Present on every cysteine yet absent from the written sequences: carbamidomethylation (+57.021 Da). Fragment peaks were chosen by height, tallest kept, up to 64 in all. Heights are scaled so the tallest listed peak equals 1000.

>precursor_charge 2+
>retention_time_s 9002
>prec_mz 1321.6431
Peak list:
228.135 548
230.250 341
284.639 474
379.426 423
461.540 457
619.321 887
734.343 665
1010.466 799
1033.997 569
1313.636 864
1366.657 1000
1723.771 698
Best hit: NLSFNITEDELKEVFEDAMEIR
Certainty: very likely
Modifications: none; Chemical formula: C115H180N28O41S; Bonds covered: 6 of 21; Protein: Nucleolin (Ncl, P09405); Species: Mus musculus
Annotated peaks: 619.321 (y5) | 734.343 (y6) | 1010.466 (y8) | 1366.657 (y11) | 1033.997 (y17++) | 228.135 (b2)

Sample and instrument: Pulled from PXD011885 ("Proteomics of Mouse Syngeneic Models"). Derived from Mus musculus. Sample conditions: strain: A20; tumor type: B cell lymphoma; extract: membrane-enriched fraction. The peptides come from proteins digested with trypsin. Measured on Q Exactive (HCD).